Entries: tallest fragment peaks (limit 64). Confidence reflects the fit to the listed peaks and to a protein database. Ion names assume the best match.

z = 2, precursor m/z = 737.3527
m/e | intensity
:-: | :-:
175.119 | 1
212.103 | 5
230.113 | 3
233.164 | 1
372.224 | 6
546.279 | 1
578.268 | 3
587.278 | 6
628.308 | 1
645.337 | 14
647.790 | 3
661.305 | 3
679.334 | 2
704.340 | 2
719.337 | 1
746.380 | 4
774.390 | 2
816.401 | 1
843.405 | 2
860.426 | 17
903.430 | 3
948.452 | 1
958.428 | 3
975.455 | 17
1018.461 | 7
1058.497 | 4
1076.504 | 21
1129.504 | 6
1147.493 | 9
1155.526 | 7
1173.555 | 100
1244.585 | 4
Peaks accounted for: [(175.119, "y1+ +R"), (645.337, "y5+"), (746.380, "y6+ +T"), (860.426, "y7+ +N"), (975.455, "y8+ +D"), (1076.504, "y9+ +T"), (1173.555, "y10+ +P"), (587.278, "y10++"), (1244.585, "y11+ +A"), (230.113, "b3+ +ASA"), (628.308, "y5-NH3+"), (843.405, "y7-NH3+"), (958.428, "y8-NH3+"), (1058.497, "y9-H2O+"), (212.103, "b3-H2O+")]
Call: ASAAPTDNTPLMER (confidence 99%)
PTMs: none
Molecular formula: C60H100N18O23S
Calculated monoisotopic mass: 1472.6929 Da
Mass error: -1.4 ppm
Protein: oligopeptidase A (PPAR00522_LOCUS4570, A0A7S0UST3)
Position in protein: 335-348
Measured neutral mass: 1472.691 Da
Order not fixed by the main ion series: A1-A3, P10-E13

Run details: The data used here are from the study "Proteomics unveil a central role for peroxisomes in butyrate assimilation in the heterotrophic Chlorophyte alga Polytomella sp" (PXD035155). Organism(s): Polytomella sp. SAG 198.80. The study asks which metabolic pathways let the non-photosynthetic green alga Polytomella sp. assimilate butyrate, a volatile fatty acid found in dark fermentation effluents. Cells were grown on acetate or butyrate at 1 gC/L, sampled in exponential phase and compared by label-free quantitative proteomics, with three biological replicates per carbon source. Sample details: strain: SAG 198.80; material: cells; medium: HAP medium with acetate (1 gC/L); time: exponential growth phase. Proteolysis was carried out with trypsin. MS used: Q Exactive HF.